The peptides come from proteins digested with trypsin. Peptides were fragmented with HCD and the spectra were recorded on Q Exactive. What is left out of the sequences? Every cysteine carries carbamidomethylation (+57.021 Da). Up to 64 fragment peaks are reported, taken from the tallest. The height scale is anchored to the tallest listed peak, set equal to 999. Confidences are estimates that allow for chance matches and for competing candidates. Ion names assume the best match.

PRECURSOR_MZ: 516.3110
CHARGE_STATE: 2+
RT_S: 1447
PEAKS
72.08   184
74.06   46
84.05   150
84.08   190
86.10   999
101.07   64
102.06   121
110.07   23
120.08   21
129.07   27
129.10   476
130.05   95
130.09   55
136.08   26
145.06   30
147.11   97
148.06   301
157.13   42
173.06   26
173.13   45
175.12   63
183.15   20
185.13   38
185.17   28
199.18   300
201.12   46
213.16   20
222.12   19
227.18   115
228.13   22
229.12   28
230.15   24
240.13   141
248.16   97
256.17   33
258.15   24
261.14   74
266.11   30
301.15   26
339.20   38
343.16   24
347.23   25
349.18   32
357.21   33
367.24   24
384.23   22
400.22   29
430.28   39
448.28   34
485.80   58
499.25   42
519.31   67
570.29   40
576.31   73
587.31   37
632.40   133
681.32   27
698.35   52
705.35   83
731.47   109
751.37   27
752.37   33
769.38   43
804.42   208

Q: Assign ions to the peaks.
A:
147.11 y1+ +K
248.16 y2+ +T
347.23 y3+ +V
448.28 y4+ +T
519.31 y5+ +A
632.40 y6+ +L
731.47 y7+ +V
430.28 y8++ +K
173.06 b1+ +[Carbamyl]-E
301.15 b2+ +K
400.22 b3+ +V
129.10 y1-H2O+
130.09 y1-NH3+
230.15 y2-H2O+
145.06 a1+
72.08 immonium V
74.06 immonium T
84.05 immonium E-H2O
84.08 immonium K-NH3
86.10 immonium L/I
102.06 immonium E

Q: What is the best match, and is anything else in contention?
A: {"[Carbamyl]-EKVLATVTK": "good"}

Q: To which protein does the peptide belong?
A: Large ribosomal subunit protein eL6 (Rpl6, P47911), residues 94 to 102.

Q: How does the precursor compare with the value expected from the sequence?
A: The computed m/z is 516.3084; the error is therefore +5.0 ppm.